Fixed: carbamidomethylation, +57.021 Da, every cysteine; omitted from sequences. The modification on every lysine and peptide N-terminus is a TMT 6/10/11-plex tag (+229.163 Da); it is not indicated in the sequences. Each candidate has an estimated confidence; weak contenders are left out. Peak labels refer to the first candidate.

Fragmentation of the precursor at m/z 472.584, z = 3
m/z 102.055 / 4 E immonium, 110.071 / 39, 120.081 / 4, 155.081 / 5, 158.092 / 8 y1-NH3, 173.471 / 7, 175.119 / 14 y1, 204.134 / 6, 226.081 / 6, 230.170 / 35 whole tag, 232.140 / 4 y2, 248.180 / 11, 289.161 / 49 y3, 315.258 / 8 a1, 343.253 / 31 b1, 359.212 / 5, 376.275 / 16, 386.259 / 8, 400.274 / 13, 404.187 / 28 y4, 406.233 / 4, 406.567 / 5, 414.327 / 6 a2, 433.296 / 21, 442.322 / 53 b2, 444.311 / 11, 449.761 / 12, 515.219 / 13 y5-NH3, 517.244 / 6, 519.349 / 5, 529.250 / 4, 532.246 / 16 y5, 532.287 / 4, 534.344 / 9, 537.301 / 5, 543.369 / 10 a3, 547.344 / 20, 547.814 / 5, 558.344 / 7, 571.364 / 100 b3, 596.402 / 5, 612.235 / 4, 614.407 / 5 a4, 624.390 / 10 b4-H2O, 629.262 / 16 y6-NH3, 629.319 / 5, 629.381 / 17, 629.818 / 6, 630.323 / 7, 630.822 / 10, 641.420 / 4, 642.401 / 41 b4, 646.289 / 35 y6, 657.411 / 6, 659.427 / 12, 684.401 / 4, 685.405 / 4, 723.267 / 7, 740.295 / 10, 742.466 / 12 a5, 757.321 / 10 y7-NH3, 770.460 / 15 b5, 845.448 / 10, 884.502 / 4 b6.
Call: LVEAQNQDGGR
Confidence: 99%
Other possibilities: none
Molecular formula: C55[13C]4H99N18[15N]O21
Monoisotopic mass: 1414.7367 Da
Matched intensity: 60%
Organism: Chaetomium thermophilum

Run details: Sample organism: Thermochaetoides thermophila. The peptides come from proteins digested with trypsin. Which instrument and fragmentation? Q Exactive Plus and HCD.